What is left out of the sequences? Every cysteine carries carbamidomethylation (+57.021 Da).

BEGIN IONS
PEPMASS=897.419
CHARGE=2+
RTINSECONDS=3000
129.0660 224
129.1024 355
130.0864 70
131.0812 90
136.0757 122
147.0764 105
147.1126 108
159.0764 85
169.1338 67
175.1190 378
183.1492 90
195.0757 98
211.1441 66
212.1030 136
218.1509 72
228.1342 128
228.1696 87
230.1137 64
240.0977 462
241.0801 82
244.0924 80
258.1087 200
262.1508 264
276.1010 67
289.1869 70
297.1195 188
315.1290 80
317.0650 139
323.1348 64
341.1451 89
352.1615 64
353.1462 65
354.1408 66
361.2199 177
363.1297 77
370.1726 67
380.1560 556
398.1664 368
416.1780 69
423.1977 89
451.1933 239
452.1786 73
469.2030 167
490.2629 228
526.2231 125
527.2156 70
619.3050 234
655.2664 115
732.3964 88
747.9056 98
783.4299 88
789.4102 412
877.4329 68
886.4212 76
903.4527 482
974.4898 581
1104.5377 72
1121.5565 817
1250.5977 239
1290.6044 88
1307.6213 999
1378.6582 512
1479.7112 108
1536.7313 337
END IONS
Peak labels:
129.0660,AG internal
131.0812,GT-CO internal
159.0764,GT internal
175.1190,y1
230.1137,a2
240.0977,b2-H2O
241.0801,b2-NH3
258.1087,b2
262.1508,y2
297.1195,b3-H2O
315.1290,b3
361.2199,y3
398.1664,b4-H2O
416.1780,b4
469.2030,b5-H2O
490.2629,y4
526.2231,b6-H2O
619.3050,y5
655.2664,b7-H2O
789.4102,y7
886.4212,y8-NH3
903.4527,y8
974.4898,y9
1104.5377,y10-NH3
1121.5565,y10
1250.5977,y11
1290.6044,y12-NH3
1307.6213,y12
1378.6582,y13
1479.7112,y14
1536.7313,y15
Top hit: EQGTAGEFANGLEEVSR
Reliability: almost certain, 99%
Modified residues: none
Formula: C74H116N22O30
Monoisotopic mass: 1792.8228 Da
Matched intensity: 69%
Bond coverage: 14 of 16
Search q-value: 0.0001
Organism: Moorella thermoacetica
Measured neutral mass: 1792.823 Da

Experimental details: Derived from Moorella thermoacetica ATCC 39073. The digesting enzyme was trypsin. Instrument = Exactive Plus; fragmentation = HCD.